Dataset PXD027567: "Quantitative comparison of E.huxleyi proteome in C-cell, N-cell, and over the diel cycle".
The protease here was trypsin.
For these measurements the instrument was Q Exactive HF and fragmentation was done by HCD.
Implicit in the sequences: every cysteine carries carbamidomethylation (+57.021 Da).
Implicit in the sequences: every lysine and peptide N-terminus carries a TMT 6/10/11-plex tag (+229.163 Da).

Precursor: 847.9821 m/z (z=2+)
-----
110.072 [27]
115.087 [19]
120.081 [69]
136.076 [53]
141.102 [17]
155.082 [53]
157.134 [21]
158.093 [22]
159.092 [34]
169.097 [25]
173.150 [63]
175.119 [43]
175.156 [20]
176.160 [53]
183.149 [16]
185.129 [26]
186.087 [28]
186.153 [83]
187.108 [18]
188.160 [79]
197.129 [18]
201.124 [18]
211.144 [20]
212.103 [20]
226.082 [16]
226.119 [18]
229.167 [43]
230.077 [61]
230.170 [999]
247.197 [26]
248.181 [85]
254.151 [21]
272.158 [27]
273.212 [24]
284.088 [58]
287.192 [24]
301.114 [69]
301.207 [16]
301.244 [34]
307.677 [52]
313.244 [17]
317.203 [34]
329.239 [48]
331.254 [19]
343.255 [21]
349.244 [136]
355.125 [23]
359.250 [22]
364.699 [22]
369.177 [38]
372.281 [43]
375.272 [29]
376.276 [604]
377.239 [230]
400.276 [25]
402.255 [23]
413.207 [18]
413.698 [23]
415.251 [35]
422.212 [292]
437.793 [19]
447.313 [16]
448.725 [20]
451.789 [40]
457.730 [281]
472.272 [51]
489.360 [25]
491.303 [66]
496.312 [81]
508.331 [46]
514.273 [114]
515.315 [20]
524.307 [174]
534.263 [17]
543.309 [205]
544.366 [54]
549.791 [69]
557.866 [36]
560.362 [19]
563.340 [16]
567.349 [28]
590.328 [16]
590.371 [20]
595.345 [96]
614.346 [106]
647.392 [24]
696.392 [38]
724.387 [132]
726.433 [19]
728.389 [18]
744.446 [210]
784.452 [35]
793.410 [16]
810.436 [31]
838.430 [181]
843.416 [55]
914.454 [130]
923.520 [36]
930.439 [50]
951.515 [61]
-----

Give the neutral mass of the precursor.
1693.950 Da [(m/z − 1.00728) × 2].

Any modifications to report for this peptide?
None to report.

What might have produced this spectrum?
#1 FFAENLPGVDK (0.99)

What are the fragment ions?
120.081 is imm. F, 230.170 is intact tag, 254.151 is PGV internal, 349.244 is a1, 359.250 is y1-NH3, 369.177 is PGVD internal, 376.276 is y1, 377.239 is b1, 491.303 is y2, 496.312 is a2, 524.307 is b2, 567.349 is a3, 590.371 is y3, 595.345 is b3, 647.392 is y4, 696.392 is a4, 724.387 is b4, 726.433 is y5-H2O, 744.446 is y5, 810.436 is a5, 838.430 is b5, 923.520 is a6, 951.515 is b6